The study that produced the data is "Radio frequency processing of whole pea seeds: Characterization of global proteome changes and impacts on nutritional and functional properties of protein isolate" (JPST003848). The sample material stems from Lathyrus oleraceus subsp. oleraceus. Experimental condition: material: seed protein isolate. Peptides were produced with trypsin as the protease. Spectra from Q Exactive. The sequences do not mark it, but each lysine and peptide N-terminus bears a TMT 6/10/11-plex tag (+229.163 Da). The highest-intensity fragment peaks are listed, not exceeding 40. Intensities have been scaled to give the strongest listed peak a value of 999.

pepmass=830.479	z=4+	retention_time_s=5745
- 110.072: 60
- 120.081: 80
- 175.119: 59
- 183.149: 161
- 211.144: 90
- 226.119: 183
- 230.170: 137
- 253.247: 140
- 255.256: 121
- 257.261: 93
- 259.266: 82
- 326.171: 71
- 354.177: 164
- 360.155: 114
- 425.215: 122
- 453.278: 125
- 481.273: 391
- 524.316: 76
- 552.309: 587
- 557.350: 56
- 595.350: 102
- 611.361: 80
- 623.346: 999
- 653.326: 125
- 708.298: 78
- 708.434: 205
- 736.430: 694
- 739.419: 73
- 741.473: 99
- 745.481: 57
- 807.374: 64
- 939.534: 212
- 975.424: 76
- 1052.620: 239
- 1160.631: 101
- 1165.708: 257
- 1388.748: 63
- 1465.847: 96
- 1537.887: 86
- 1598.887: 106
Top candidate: GGHAAIPQQAIDPILAASNVIISLQHLVSR
Est. probability: 90%
Mods: only the fixed ones | Bonds covered: 14 of 29 | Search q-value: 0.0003 | Observed mass: 3317.887 Da | Stretches of unproven order: G1-H3, P7-A10, I11-D12, P13-I14, L15-A17, S18-V20, S23-L24, H26-S29
Annotation:
Imm-H: 110.072
y1: 175.119
int(IP-CO): 183.149
int(IP): 211.144
int(PQ): 226.119
cleaved tag: 230.170
int(IDP): 326.171
int(PQQ): 354.177
int(PQQA): 425.215
a3: 453.278
b3: 481.273
a4: 524.316
b4: 552.309
a5: 595.350
y5: 611.361
b5: 623.346
int(PQQAID): 653.326
a6: 708.434
b6: 736.430
y6: 739.419
y8: 939.534
y9: 1052.620
b10: 1160.631
y10: 1165.708
b12: 1388.748
y13: 1465.847
b14: 1598.887